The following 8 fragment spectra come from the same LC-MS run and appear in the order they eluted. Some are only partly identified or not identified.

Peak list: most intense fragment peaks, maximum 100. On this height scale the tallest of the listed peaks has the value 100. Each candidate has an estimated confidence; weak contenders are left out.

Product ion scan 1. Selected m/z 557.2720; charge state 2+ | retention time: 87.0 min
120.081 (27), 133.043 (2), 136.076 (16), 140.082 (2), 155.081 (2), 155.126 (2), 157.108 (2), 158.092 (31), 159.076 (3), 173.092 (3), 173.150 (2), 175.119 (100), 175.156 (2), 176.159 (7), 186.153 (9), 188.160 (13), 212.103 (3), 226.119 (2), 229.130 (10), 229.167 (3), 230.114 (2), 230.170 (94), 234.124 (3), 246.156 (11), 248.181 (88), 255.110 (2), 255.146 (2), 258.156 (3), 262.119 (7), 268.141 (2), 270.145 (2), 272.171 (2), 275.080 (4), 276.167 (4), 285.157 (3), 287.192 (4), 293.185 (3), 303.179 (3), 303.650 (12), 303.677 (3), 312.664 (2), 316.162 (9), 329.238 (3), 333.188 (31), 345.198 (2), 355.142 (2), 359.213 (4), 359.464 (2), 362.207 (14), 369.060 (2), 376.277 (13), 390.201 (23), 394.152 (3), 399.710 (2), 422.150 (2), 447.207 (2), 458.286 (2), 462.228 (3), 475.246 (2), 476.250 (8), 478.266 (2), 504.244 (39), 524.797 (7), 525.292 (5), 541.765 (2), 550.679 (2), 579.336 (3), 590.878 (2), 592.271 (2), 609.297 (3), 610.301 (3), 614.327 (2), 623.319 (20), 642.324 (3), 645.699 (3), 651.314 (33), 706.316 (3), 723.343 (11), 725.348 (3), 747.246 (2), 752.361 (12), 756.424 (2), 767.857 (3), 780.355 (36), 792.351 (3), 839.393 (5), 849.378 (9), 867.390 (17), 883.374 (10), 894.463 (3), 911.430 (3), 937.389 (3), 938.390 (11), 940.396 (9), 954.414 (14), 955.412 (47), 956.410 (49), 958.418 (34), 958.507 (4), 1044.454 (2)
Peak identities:
175.119 → y1
246.156 → y2
333.188 → y3
462.228 → y4
609.297 → y5
723.343 → y6
390.201 → b1
504.244 → b2
651.314 → b3
780.355 → b4
867.390 → b5
157.108 → y1-18
158.092 → y1-17
229.130 → y2-17
316.162 → y3-17
592.271 → y5-17
706.316 → y6-17
849.378 → b5-18
362.207 → a1
476.250 → a2
623.319 → a3
752.361 → a4
839.393 → a5
159.076 → int SA
234.124 → int NF-28
262.119 → int NF
120.081 → imm(F)
133.043 → imm(C(cam))
230.170 → tag ion
610.301 → y5 isotope
First choice: [TMT6plex]-C[Carbamidomethyl]NFESAR via the M+1 peak (0.99)
PTMs: a TMT 6/10/11-plex tag on the N-terminus and carbamidomethylation on C1 | Monoisotopic mass: 1111.5283 Da | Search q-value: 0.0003 | Protein: ATPase family gene 2 protein homolog A (AFG2A, Q8NB90) | Order not fixed by the main ion series: none

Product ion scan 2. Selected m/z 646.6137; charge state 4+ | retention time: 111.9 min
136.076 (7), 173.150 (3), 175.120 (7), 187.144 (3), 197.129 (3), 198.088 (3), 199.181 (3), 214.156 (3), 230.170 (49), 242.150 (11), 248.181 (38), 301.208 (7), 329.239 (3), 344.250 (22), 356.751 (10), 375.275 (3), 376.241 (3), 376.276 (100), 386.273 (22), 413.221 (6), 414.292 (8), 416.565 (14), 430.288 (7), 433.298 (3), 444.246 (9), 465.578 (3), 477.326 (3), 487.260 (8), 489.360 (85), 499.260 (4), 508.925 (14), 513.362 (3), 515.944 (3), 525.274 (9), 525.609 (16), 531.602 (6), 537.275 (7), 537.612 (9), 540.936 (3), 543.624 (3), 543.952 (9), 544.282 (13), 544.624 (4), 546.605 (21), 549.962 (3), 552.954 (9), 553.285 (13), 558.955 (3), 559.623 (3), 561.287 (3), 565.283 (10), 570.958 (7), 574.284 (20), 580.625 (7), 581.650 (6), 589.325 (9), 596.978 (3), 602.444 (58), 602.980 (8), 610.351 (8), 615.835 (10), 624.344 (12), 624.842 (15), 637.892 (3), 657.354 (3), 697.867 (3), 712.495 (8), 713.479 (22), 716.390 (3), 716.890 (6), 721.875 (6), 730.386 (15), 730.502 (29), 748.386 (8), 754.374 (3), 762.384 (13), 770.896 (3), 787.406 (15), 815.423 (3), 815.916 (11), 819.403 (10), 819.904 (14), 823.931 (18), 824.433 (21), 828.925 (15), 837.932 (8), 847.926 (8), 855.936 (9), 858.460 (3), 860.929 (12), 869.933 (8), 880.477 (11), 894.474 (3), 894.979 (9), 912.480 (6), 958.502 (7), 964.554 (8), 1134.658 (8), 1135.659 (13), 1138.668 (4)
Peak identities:
376.276 → y1
489.360 → y2
602.444 → y3
730.502 → y4
894.979 → y15^2
386.273 → b1
624.344 → b11^2
416.565 → b11^3
697.867 → b12^2
465.578 → b12^3
762.384 → b13^2
819.403 → b14^2
546.605 → b14^3
869.933 → b15^2
712.495 → y4-18
713.479 → y4-17
837.932 → y14-17^2
615.835 → b11-17^2
860.929 → b15-18^2
230.170 → tag ion
624.842 → b11^2 isotope
819.904 → b14^2 isotope
First choice: [TMT6plex]-RPPGRPGGGGEM[Oxidation]ENTLQLIK[TMT6plex] via the M+2 peak (0.80) or [TMT6plex]-RPPGRP[Oxidation]GGGGEMENTLQLIK[TMT6plex] via the M+2 peak (0.10) or [TMT6plex]-RPP[Oxidation]GRPGGGGEMENTLQLIK[TMT6plex] via the M+2 peak (0.05)
The doubt is over which residue is modified.
Protein: Olfactomedin-like protein 3 (OLFML3, Q9NRN5)

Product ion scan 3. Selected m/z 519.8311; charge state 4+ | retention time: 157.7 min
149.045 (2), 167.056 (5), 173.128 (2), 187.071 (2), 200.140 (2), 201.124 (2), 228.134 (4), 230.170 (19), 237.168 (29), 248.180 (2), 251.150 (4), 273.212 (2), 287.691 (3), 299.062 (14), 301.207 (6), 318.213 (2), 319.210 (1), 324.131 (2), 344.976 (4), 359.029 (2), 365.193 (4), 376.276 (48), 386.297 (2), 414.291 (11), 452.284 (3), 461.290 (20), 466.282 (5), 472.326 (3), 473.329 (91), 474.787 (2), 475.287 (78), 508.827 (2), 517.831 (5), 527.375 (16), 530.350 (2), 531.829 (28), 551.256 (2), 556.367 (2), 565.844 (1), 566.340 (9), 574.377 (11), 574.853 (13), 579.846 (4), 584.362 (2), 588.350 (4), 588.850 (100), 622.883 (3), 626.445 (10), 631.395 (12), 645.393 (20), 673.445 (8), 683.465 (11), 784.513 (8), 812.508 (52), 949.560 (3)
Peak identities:
376.276 → y1
473.329 → y2
237.168 → y2^2
574.377 → y3
287.691 → y3^2
673.445 → y4
301.207 → b1
414.291 → b2
527.375 → b3
626.445 → b4
683.465 → b5
812.508 → b6
949.560 → b7
475.287 → b7^2
531.829 → b8^2
588.850 → b9^2
645.393 → b10^2
556.367 → y3-18
466.282 → b7-18^2
579.846 → b9-18^2
273.212 → a1
386.297 → a2
784.513 → a6
173.128 → int VT-28
187.071 → int GE
200.140 → int LN-28
201.124 → int VT
228.134 → int LN
251.150 → int HL
324.131 → int GEH
365.193 → int HLN
230.170 → tag ion
First choice: [TMT6plex]-ALLVGEHLNIIVTPK[TMT6plex] via the M+1 peak (0.99)
PTMs: a TMT 6/10/11-plex tag on the N-terminus and a TMT 6/10/11-plex tag on K15 | Monoisotopic mass: 2074.2920 Da | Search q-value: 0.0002 | Protein: Complement C5 (C5, P01031) | Order not fixed by the main ion series: none

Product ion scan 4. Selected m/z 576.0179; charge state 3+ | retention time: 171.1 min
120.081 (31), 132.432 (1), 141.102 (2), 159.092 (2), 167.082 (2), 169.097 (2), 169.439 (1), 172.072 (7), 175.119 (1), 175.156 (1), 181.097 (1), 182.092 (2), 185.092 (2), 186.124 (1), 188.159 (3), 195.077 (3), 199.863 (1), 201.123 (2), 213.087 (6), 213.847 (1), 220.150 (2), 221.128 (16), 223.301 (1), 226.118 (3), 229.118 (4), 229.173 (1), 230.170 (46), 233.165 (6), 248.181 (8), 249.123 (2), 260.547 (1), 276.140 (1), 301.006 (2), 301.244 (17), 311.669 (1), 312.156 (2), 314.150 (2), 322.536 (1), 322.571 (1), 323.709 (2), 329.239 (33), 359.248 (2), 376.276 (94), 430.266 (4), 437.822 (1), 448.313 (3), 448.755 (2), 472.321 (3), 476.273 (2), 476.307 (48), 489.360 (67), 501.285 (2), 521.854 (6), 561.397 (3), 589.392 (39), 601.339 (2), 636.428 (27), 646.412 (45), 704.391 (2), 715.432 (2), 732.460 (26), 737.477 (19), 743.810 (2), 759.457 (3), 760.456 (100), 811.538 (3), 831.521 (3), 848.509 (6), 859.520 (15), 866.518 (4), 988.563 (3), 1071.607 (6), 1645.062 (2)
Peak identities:
376.276 → y1
489.360 → y2
636.428 → y3
737.477 → y4
866.518 → y5
329.239 → b1
476.307 → b2
589.392 → b3
646.412 → b4
760.456 → b5
859.520 → b6
988.563 → b7
359.248 → y1-17
848.509 → y5-18
1071.607 → b8-18
301.244 → a1
448.313 → a2
561.397 → a3
732.460 → a5
172.072 → int GN
201.123 → int VE-28
221.128 → int TF-28
229.118 → int VE
249.123 → int TF
120.081 → imm(F)
230.170 → tag ion
First choice: [TMT6plex]-VFLGNVETFIK[TMT6plex] via the M+1 peak (0.99)
PTMs: a TMT 6/10/11-plex tag on the N-terminus and a TMT 6/10/11-plex tag on K11 | Monoisotopic mass: 1724.0278 Da | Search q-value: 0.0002 | Protein: Elongator complex protein 1 (ELP1, O95163) | Order not fixed by the main ion series: none

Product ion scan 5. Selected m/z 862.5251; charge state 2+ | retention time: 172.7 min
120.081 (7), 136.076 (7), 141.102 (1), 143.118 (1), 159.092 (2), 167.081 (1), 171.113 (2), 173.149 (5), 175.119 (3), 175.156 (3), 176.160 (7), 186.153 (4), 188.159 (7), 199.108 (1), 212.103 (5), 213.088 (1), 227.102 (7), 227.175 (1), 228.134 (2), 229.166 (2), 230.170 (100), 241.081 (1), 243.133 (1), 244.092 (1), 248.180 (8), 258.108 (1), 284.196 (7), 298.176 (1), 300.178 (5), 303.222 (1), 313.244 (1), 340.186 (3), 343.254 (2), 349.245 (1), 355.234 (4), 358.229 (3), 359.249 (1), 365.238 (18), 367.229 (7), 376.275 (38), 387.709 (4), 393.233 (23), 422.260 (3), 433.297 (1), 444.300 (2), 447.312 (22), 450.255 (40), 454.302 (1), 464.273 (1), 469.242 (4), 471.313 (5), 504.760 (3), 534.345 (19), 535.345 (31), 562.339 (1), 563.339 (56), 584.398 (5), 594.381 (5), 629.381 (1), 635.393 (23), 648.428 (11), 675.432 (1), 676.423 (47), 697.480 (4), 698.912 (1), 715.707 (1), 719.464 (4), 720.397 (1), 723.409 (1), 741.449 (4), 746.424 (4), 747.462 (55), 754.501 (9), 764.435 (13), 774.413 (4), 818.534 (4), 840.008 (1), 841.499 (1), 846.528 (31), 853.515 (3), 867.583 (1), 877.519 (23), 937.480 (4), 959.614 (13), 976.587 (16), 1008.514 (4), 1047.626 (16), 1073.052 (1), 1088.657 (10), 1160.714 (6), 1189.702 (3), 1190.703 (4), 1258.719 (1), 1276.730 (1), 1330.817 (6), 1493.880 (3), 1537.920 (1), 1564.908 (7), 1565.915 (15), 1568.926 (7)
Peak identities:
376.275 → y1
447.312 → y2
534.345 → y3
635.393 → y4
764.435 → y5
877.519 → y6
976.587 → y7
1047.626 → y8
1160.714 → y9
1330.817 → y11
393.233 → b1
450.255 → b2
563.339 → b3
676.423 → b4
747.462 → b5
846.528 → b6
959.614 → b7
1088.657 → b8
1189.702 → b9
1276.730 → b10
359.249 → y1-17
746.424 → y5-18
1258.719 → b10-18
365.238 → a1
422.260 → a2
535.345 → a3
648.428 → a4
719.464 → a5
818.534 → a6
853.515 → parent-17^2
143.118 → int GL-28
171.113 → int GL
227.175 → int LL
243.133 → int LE
284.196 → int GLL
355.234 → int GLLA
136.076 → imm(Y)
230.170 → tag ion
1190.703 → b9 isotope
First choice: [TMT6plex]-YGLLAVLETSAK[TMT6plex] via the M+1 peak (0.99)
PTMs: a TMT 6/10/11-plex tag on the N-terminus and a TMT 6/10/11-plex tag on K12 | Monoisotopic mass: 1722.0333 Da | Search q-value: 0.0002 | Protein: Ras-related protein Rab-19 (RAB19, A4D1S5) | Order not fixed by the main ion series: none

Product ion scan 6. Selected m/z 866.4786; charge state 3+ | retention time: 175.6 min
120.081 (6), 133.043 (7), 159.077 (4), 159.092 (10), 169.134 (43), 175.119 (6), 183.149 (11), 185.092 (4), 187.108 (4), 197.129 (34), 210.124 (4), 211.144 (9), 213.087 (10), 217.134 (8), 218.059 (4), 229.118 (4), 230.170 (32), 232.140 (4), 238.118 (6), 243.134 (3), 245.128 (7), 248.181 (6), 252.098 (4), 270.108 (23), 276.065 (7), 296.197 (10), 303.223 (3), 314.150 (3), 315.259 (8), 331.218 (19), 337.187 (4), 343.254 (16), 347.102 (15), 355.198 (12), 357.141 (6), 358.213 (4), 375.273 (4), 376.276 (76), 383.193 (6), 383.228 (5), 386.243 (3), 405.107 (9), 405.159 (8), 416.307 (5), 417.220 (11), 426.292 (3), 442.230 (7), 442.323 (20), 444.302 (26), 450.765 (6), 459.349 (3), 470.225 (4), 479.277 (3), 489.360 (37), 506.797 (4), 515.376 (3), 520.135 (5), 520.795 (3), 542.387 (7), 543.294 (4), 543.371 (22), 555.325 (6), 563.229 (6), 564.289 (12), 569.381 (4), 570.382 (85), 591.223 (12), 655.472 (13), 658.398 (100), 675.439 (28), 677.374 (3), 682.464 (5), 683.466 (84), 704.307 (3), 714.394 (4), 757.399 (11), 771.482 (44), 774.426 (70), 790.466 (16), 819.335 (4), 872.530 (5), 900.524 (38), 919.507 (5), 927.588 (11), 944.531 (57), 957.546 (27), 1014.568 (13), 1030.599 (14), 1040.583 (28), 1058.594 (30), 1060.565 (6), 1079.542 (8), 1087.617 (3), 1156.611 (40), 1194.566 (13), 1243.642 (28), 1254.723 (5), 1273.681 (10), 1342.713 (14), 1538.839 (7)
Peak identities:
175.119 → y1
232.140 → y2
417.220 → y4
564.289 → y5
677.374 → y6
774.426 → y7
944.531 → y9
1156.611 → y11
1243.642 → y12
1342.713 → y13
1538.839 → y15
331.218 → b1
444.302 → b2
543.371 → b3
658.398 → b4
771.482 → b5
900.524 → b6
957.546 → b7
1058.594 → b8
1254.723 → b10
757.399 → y7-17
426.292 → b2-18
1040.583 → b8-18
303.223 → a1
416.307 → a2
515.376 → a3
872.530 → a6
1030.599 → a8
159.077 → int GT
169.134 → int PV-28
183.149 → int LP-28
185.092 → int SP
187.108 → int VS
197.129 → int PV
211.144 → int LP
213.087 → int PD
229.118 → int DL
243.134 → int LE
270.108 → int PDG
296.197 → int PVV
355.198 → int GTPV
357.141 → int SPDG
358.213 → int PLF
383.193 → int PDGL
383.228 → int PVVS
543.294 → int PLFGQ
120.081 → imm(F)
230.170 → tag ion
First choice: [TMT6plex]-TIVDLEGTPVVSPDGLPLFGQGR via the M+1 peak (0.99)
PTMs: a TMT 6/10/11-plex tag on the N-terminus | Monoisotopic mass: 2595.4111 Da | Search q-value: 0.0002 | Protein: Fibronectin type III domain-containing protein 1 (FNDC1, Q4ZHG4) | Order not fixed by the main ion series: P9-V10, P13-D14, G15-L16, G20-Q21

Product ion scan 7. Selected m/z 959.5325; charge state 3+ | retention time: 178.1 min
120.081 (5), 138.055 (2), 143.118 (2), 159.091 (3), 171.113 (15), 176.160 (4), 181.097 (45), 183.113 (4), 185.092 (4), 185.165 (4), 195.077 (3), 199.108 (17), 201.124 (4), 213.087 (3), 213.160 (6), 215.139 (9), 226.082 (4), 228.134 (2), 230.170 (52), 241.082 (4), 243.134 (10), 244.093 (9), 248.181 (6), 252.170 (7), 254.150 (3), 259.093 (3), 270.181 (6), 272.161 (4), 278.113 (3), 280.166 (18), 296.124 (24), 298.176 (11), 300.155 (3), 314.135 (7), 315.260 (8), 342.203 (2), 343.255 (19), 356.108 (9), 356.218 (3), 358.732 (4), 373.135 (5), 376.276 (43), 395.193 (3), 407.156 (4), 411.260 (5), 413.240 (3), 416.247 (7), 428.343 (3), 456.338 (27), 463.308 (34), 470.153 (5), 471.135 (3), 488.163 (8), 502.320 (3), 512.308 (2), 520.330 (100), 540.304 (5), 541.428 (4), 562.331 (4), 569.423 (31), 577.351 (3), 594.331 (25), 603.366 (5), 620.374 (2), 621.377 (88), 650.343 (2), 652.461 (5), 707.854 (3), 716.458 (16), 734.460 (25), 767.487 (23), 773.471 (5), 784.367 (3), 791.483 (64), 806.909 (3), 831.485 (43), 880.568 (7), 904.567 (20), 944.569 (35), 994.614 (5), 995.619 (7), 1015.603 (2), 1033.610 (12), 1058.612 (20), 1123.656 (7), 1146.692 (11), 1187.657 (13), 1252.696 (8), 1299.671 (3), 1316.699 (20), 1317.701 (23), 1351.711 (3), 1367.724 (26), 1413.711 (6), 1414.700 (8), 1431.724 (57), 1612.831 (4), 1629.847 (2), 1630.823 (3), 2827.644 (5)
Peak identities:
376.276 → y1
463.308 → y2
520.330 → y3
621.377 → y4
734.460 → y5
791.483 → y6
904.567 → y7
1033.610 → y8
1146.692 → y9
343.255 → b1
456.338 → b2
569.423 → b3
716.458 → b4
831.485 → b5
944.569 → b6
1058.612 → b7
1187.657 → b8
1316.699 → b9
1431.724 → b10
502.320 → y3-18
603.366 → y4-18
358.732 → y5-18^2
773.471 → y6-18
1015.603 → y8-18
652.461 → b4-64
767.487 → b5-64
880.568 → b6-64
994.614 → b7-64
1123.656 → b8-64
1252.696 → b9-64
1299.671 → b9-17
1367.724 → b10-64
1413.711 → b10-18
1414.700 → b10-17
315.260 → a1
428.343 → a2
541.428 → a3
143.118 → int LG-28
171.113 → int LG
181.097 → int PT-18
183.113 → int TV-18
185.092 → int DP-28
185.165 → int VL-28
199.108 → int PT
201.124 → int TV
213.087 → int DP
213.160 → int VL
215.139 → int IT
226.082 → int NE-18
228.134 → int LN
241.082 → int EE-18
243.134 → int LE
244.093 → int NE
254.150 → int GIT-18
259.093 → int EE
272.161 → int GIT
280.166 → int PTV-18
296.124 → int DPT-18
298.176 → int PTV
300.155 → int ELG
314.135 → int DPT
342.203 → int VLE
356.218 → int LEL
373.135 → int NEE
411.260 → int PTVL
413.240 → int LELG
488.163 → int NEED
540.304 → int PTVLE
230.170 → tag ion
995.619 → b7-64 isotope
1317.701 → b9 isotope
First choice: [TMT6plex]-ILLM[Oxidation]DLNEEDPTVLELGITGSK[TMT6plex] via the M+2 peak (0.99)
PTMs: a TMT 6/10/11-plex tag on the N-terminus, oxidation on M4 and a TMT 6/10/11-plex tag on K22 | Monoisotopic mass: 2873.5713 Da | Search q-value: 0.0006 | Protein: Serum paraoxonase/arylesterase 1 (PON1, P27169) | Order not fixed by the main ion series: P11-V13

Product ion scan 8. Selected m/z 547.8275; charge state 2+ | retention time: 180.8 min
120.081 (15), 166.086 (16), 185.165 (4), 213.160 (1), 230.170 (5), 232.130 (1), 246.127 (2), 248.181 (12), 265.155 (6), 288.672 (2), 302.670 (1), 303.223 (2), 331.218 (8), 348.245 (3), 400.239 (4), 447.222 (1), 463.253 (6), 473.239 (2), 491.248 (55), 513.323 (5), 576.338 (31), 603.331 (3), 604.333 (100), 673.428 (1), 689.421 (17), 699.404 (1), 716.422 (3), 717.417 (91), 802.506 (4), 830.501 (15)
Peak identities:
166.086 → y1
265.155 → y2
331.218 → b1
491.248 → b2
604.333 → b3
717.417 → b4
830.501 → b5
473.239 → b2-18
699.404 → b4-18
303.223 → a1
463.253 → a2
576.338 → a3
689.421 → a4
802.506 → a5
185.165 → int IV-28
213.160 → int IV
120.081 → imm(F)
230.170 → tag ion
First choice: [TMT6plex]-TC[Carbamidomethyl]LLIVF (0.99)
PTMs: a TMT 6/10/11-plex tag on the N-terminus and carbamidomethylation on C2 | Monoisotopic mass: 1093.6408 Da | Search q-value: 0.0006 | Order not fixed by the main ion series: none

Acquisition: The sample analysed here came from Homo sapiens. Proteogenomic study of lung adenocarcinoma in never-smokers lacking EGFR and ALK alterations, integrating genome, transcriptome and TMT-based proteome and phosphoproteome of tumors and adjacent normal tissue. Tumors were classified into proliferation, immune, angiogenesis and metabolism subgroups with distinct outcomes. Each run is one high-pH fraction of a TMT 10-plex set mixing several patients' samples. Sample conditions: material: lung tissue; clinical group: never-smoker lung adenocarcinoma without EGFR or ALK alteration; extract: tryptic peptides, high-pH reversed-phase fraction, global proteome; fraction: 1. Proteins were digested with trypsin. Instrument = Q Exactive; fragmentation = HCD.